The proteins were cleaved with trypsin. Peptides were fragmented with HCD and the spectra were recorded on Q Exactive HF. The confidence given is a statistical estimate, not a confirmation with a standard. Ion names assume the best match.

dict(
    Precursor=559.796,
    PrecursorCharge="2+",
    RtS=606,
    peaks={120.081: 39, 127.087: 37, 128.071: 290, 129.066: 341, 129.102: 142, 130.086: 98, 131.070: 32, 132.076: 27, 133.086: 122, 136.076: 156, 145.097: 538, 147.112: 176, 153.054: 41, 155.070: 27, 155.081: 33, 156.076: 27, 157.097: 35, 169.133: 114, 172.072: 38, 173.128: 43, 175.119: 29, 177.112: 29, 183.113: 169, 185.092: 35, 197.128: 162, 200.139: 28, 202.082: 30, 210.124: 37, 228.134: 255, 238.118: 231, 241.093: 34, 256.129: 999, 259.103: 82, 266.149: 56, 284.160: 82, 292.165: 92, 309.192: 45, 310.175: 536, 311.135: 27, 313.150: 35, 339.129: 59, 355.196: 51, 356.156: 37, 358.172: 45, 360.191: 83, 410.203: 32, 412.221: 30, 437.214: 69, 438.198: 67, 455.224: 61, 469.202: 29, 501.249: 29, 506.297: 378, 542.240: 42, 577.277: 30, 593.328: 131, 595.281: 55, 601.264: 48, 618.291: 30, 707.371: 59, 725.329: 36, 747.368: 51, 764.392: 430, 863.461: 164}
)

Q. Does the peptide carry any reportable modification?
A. Yes, list formylation on the N-terminus.

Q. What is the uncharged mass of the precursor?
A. Take the m/z, subtract 1.00728, multiply what remains by 2, and you get 1117.577 Da.

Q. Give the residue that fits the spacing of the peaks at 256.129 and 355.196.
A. A gap of 99.067 fits valine (V), residue mass 99.068.

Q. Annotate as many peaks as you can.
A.
128.071 → b1
129.102 → y1-H2O
130.086 → y1-NH3
136.076 → immonium Y
147.112 → y1
157.097 → int VG
169.133 → int PV-CO
172.072 → int GN
185.092 → int SP
197.128 → int PV
202.082 → int NS
228.134 → a2
238.118 → b2-H2O
241.093 → int GNS-H2O
256.129 → b2
259.103 → int GNS
266.149 → int SPV-H2O
284.160 → int SPV
292.165 → y2-H2O
310.175 → y2
355.196 → b3
356.156 → int GNSP
358.172 → int VGNS
360.191 → int PVY
412.221 → b4
506.297 → y4
593.328 → y5
595.281 → b6-H2O
707.371 → y6
747.368 → y7-NH3
764.392 → y7
863.461 → y8

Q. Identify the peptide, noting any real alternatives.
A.
1) (fo)-VQVGNSPVYK (90%)

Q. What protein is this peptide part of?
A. non-specific serine/threonine protein kinase (AT9943_LOCUS10040, A0A7G2EM74), residues 132 to 141; the same sequence is also encoded elsewhere (other genes: 4).

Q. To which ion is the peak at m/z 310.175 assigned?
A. m/z 310.175 is assigned as y2, that is, the last 2 residues (YK), charge 1+.

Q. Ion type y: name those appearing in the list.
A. y1, y2, y4, y5, y6, y7 and y8.

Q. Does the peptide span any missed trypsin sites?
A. No, none.